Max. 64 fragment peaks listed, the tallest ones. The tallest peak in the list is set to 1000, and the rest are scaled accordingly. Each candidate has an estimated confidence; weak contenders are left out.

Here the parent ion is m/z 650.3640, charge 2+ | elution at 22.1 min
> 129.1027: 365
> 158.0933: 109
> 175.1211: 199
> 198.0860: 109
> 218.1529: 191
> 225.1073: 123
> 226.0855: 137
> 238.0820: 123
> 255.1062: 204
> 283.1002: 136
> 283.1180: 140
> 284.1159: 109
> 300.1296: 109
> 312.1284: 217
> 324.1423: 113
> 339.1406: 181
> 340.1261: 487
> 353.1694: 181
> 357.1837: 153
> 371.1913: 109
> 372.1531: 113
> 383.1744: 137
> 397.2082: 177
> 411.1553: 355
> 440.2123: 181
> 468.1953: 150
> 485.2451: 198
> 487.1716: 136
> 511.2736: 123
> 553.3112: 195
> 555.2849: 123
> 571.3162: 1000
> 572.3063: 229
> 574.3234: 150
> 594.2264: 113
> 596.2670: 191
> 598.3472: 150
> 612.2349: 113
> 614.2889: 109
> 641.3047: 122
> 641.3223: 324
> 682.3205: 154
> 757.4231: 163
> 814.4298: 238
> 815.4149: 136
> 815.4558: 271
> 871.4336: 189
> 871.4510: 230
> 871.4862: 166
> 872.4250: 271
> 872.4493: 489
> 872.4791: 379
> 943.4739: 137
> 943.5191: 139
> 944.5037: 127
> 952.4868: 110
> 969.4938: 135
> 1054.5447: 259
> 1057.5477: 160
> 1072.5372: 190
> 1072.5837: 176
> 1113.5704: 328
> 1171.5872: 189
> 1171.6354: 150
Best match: KVQELQNEIAK
P(correct): 99%
Chemical formula: C56H98N16O19
Theoretical neutral mass: 1298.7194 Da
Share of listed intensity explained: 18%
Cleavages seen: 8 of 10
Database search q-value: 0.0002
Protein: Coiled-coil domain-containing protein 39 (Ccdc39, Q9D5Y1)
Protein positions: 405-415
Observed mass: 1298.713 Da
Order not shown by the fragments: N7-E8, A10-K11
Fragment ions:
218.1529 → y2 +AK
574.3234 → y5 +NEI
815.4558 → y7 +LQ
944.5037 → y8 +E
1072.5837 → y9 +Q
1171.6354 → y10 +V
598.3472 → b5
969.4938 → b8 +QNE
485.2451 → b8 2+
129.1027 → y1-H2O
1054.5447 → y9-H2O
952.4868 → b8-NH3

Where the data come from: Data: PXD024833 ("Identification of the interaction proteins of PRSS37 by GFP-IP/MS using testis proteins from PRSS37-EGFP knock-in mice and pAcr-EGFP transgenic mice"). The biological material was derived from Mus musculus. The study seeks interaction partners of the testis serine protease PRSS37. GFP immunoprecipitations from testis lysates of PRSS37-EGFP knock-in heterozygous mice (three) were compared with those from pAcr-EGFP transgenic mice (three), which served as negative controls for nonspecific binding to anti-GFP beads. Digest: trypsin. The measurements were made on TripleTOF 5600.